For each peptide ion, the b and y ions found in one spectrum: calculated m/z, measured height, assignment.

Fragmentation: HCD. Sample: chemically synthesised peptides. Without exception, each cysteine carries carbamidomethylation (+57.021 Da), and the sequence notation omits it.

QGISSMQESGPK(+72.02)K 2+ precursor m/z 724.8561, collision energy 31
147.113; 992 "y1"
186.087; 651 "b2"
299.171; 460 "b3"
347.229; 131 "y2"
386.203; 40 "b4"
444.282; 405 "y3"
473.235; 46 "b5"
501.303; 552 "y4"
575.774; 18 "y10^2"
588.335; 711 "y5"
651.803; 73 "b12^2"
660.827; 14 "y12^2"
717.378; 269 "y6"
845.436; 376 "y7"
976.477; 385 "y8"
1063.509; 329 "y9"
1150.541; 999 "y10"
1263.625; 81 "y11"
1320.646; 87 "y12"

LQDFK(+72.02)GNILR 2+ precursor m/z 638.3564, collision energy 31
175.119; 282 "y1"
242.150; 390 "b2"
288.203; 105 "y2"
357.177; 298 "b3"
386.737; 18 "y6^2"
401.287; 32 "y3"
460.272; 12 "y7^2"
504.245; 22 "b4"
515.330; 112 "y4"
517.785; 11 "y8^2"
572.352; 497 "y5"
581.814; 23 "y9^2"
704.361; 17 "b5"
772.468; 278 "y6"
919.536; 337 "y7"
988.510; 20 "b8"
1034.563; 999 "y8"
1162.621; 52 "y9"

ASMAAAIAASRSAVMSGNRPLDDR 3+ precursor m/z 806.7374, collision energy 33
159.076; 85 "b2"
175.119; 999 "y1"
361.154; 101 "b4"
432.191; 427 "b5"
501.263; 133 "b11^2"
503.228; 367 "b6"
616.312; 133 "b7"
687.349; 132 "b8"
758.387; 83 "b9"
845.419; 239 "b10"
902.451; 663 "b19^2"
1088.552; 62 "b12"

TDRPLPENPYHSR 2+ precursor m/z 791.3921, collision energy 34
175.119; 353 "y1"
217.082; 70 "b2"
262.151; 117 "y2"
373.183; 473 "b3"
399.210; 89 "y3"
462.233; 52 "b8^2"
500.236; 96 "y8^2"
510.759; 26 "b9^2"
583.320; 75 "b5"
605.304; 28 "y10^2"
659.326; 157 "y5"
660.820; 67 "b11^2"
683.355; 999 "y11^2"
773.369; 268 "y6"
809.415; 128 "b7"
923.458; 182 "b8"
999.464; 515 "y8"
1112.548; 67 "y9"
1183.574; 193 "b10"
1209.601; 861 "y10"
1320.633; 41 "b11"
1407.665; 86 "b12"

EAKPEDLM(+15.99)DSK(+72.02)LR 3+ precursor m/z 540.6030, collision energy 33
175.119; 345 "y1"
201.087; 15 "b2"
288.179; 26 "y4^2"
288.203; 223 "y2"
329.182; 25 "b3"
419.210; 48 "y6^2"
426.235; 28 "b4"
475.752; 34 "y7^2"
488.319; 196 "y3"
555.277; 20 "b5"
575.351; 458 "y4"
646.314; 44 "y10^2"
670.304; 181 "b6"
690.378; 999 "y5"
710.361; 15 "y11^2"
783.388; 107 "b7"
837.413; 190 "y6"

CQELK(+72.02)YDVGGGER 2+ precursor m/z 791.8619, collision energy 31
175.119; 405 "y1"
361.183; 19 "y3"
418.204; 94 "y4"
447.705; 25 "b6^2"
475.226; 305 "y5"
526.754; 56 "y9^2"
574.294; 999 "y6"
611.774; 26 "b10^2"
689.321; 487 "y7"
852.385; 618 "y8"
1052.501; 587 "y9"
1165.585; 333 "y10"
1294.627; 386 "y11"